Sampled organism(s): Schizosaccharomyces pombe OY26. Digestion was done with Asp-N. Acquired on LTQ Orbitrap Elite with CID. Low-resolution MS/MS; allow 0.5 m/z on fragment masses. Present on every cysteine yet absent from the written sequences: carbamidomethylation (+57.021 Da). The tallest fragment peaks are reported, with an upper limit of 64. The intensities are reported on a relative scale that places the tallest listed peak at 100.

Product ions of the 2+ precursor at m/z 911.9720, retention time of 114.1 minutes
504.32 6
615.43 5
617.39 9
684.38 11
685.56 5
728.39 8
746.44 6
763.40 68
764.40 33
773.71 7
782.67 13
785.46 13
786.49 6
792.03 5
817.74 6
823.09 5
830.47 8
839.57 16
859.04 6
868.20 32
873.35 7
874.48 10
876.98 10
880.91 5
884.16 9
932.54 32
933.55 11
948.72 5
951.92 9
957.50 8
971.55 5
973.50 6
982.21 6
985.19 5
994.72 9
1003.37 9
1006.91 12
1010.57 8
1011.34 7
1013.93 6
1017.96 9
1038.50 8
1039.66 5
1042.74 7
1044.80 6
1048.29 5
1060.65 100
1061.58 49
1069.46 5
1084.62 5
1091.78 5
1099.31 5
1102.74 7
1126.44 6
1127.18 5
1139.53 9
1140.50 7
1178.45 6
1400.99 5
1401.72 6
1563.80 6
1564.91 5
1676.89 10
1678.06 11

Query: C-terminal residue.
Glutamine, symbol Q.

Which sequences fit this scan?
{"DVRISLTFQPNEYLQ": 0.99}

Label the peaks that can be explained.
| m/z | ion |
|---|---|
| 1060.65 | b9 |
| 763.40 | y6 |
| 1061.58 | b9 13C |
| 764.40 | y6 13C |
| 932.54 | b8 |
| 782.67 | b13^2+ |
| 785.46 | b7 |
| 933.55 | b8 13C |
| 1678.06 | b14 13C |
| 684.38 | b6 |
| 874.48 | y7-17 |
| 1676.89 | b14 |
| 1139.53 | y9 |
| 1038.50 | y8 |
| 1140.50 | y9 13C |
| 873.35 | y7-18 |
| 786.49 | b7 13C |
| 1563.80 | b13 |
| 746.44 | y6-17 |
| 1564.91 | b13 13C |
| 1039.66 | y8 13C |
| 685.56 | b6 13C |

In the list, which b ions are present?
b6, b7, b8, b9, b13 and b14.